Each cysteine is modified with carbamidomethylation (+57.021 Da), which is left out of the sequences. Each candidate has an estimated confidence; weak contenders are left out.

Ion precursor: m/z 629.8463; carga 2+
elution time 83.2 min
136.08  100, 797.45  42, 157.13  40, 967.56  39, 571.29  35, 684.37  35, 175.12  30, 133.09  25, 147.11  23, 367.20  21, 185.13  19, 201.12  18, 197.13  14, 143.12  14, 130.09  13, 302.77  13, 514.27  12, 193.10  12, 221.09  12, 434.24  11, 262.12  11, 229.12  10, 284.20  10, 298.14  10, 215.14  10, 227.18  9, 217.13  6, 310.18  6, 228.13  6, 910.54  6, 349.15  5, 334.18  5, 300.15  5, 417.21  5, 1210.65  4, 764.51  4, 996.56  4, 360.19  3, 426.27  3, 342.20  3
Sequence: AGYGLLLGFGYK 99%
Modified residues: none
Monoisotopic mass: 1257.6758 Da
Precursor error: +1.8 ppm
Intensity explained: 61%
Bond coverage: 9 of 11
Observed mass: 1257.678 Da
Residues whose order the peaks leave open: A1-Y3
Peak identities:
136.08  100 (imm. Y), 797.45  42 (y7), 157.13  40 (none), 967.56  39 (y9), 571.29  35 (y5), 684.37  35 (y6), 175.12  30 (none), 133.09  25 (none), 147.11  23 (y1), 367.20  21 (y3), 185.13  19 (none), 201.12  18 (none), 197.13  14 (none), 143.12  14 (none), 130.09  13 (y1-NH3), 302.77  13 (none), 514.27  12 (y4), 193.10  12 (internal-GY-CO), 221.09  12 (internal-GY), 434.24  11 (none), 262.12  11 (internal-GFG), 229.12  10 (none), 284.20  10 (internal-GLL), 298.14  10 (none), 215.14  10 (none), 227.18  9 (internal-LL), 217.13  6 (none), 310.18  6 (y2), 228.13  6 (none), 910.54  6 (y8), 349.15  5 (b4), 334.18  5 (y6-NH3++), 300.15  5 (none), 417.21  5 (none), 1210.65  4 (none), 764.51  4 (none), 996.56  4 (none), 360.19  3 (none), 426.27  3 (none), 342.20  3 (none)

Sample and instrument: The protein sample was treated with trypsin for digestion. Instrument of acquisition: Q Exactive.